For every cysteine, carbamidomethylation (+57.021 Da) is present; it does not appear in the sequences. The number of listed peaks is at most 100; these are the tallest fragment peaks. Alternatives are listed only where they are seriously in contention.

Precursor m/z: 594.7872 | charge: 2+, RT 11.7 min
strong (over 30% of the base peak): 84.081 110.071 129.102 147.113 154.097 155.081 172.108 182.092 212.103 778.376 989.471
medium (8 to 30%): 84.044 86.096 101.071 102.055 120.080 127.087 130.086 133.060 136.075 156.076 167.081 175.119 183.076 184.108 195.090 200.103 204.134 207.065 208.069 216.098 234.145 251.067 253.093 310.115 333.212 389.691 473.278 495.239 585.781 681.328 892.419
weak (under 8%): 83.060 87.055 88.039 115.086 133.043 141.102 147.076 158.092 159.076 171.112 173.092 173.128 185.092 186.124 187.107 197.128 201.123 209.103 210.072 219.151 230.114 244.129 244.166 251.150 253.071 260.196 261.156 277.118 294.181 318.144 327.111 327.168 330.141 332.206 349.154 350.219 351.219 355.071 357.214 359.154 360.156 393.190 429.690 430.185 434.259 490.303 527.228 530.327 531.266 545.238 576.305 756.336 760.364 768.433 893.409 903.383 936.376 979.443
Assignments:
147.113  y1 +K
234.145  y2 +S
333.212  y3 +V
434.259  y4 +T
681.328  y6 +SC
778.376  y7 +P
389.691  y7++
892.419  y8 +N
989.471  y9 +P
495.239  y9++
200.103  b2 +QA
129.102  y1-H2O
130.086  y1-NH3
760.364  y7-H2O
182.092  b2-H2O
183.076  b2-NH3
393.190  b4-H2O
101.071  a1
172.108  a2
585.781  precursor-H2O++
545.238  internal PSCTV
84.044  Q-NH3 immonium
84.081  K-NH3 immonium
87.055  N immonium
133.043  C(cam) immonium
Putative IDs:
- QAPNPSCTVSK 99%
PTMs: only the fixed ones
Monoisotopic mass: 1187.5605 Da
Bonds covered: 8 of 10
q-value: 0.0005
Measured neutral mass: 1187.560 Da

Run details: Digestion was done with trypsin. Run on Q Exactive, fragmented with HCD.